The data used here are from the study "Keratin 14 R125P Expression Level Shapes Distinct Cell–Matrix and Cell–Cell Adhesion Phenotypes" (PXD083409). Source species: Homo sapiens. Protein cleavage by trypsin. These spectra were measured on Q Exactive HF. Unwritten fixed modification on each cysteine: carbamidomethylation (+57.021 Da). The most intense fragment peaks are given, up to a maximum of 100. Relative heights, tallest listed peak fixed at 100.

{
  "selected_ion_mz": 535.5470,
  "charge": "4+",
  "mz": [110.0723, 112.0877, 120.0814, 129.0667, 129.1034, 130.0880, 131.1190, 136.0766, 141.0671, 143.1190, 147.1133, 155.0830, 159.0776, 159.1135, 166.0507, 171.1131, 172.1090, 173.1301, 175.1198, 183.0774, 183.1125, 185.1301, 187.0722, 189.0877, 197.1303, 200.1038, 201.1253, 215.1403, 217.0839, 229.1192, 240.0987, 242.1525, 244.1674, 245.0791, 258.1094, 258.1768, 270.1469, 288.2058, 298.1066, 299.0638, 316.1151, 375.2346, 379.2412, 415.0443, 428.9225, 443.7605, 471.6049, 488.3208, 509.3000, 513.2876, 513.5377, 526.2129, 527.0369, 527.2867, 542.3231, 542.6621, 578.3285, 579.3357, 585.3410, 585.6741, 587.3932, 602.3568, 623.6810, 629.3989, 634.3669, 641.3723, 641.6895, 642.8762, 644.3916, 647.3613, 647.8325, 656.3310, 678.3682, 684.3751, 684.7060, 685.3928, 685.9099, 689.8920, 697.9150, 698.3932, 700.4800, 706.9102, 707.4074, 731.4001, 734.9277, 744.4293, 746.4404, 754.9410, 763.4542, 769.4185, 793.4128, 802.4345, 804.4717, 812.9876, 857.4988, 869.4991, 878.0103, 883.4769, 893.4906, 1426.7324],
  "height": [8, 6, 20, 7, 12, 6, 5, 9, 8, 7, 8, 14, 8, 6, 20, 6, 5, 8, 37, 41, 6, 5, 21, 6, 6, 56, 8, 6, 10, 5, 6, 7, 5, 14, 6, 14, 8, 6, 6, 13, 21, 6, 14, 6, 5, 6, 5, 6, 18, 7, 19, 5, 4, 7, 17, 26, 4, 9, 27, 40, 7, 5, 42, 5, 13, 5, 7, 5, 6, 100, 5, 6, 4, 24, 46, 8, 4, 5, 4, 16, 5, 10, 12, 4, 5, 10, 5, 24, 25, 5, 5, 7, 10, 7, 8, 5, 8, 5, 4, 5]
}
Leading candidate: AQADEVLQLREELEALRR, probability 99%
Modifications: none | Chemical formula: C90H155N29O31 | Calculated mass: 2138.1444 Da | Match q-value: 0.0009 | Organism: Homo sapiens | Neutral mass: 2138.159 Da | Residues whose order the peaks leave open: A1-Q2, L9-E11, A15-R17
Assignments:
- imm(R-NH3), 112.0877
- int AD-CO, 159.0776
- a2, 172.1090
- y1, 175.1198
- b2-NH3, 183.0774
- int AL, 185.1301
- int AD, 187.0722
- b2, 200.1038
- int EV-CO, 201.1253
- int DE-CO, 217.0839
- int EV, 229.1192
- int LQ, 242.1525
- int DE, 245.0791
- y4²⁺, 258.1768
- int ADE-H2O, 298.1066
- int ADE, 316.1151
- y6²⁺, 379.2412
- y10³⁺, 428.9225
- y7²⁺, 443.7605
- y11³⁺, 471.6049
- y12³⁺, 509.3000
- y13³⁺, 542.3231
- y13³⁺+i, 542.6621
- y14³⁺, 585.3410
- y14³⁺+i, 585.6741
- y15³⁺, 623.6810
- y10-NH3²⁺, 634.3669
- y10²⁺, 642.8762
- y5, 644.3916
- y16³⁺, 647.3613
- y11-H2O²⁺, 697.9150
- y11-NH3²⁺, 698.3932
- y11²⁺, 706.9102
- y11²⁺+i, 707.4074
- y12-NH3²⁺, 754.9410
- y12²⁺, 763.4542
- y13-NH3²⁺, 804.4717
- y13²⁺, 812.9876
- y7-NH3, 869.4991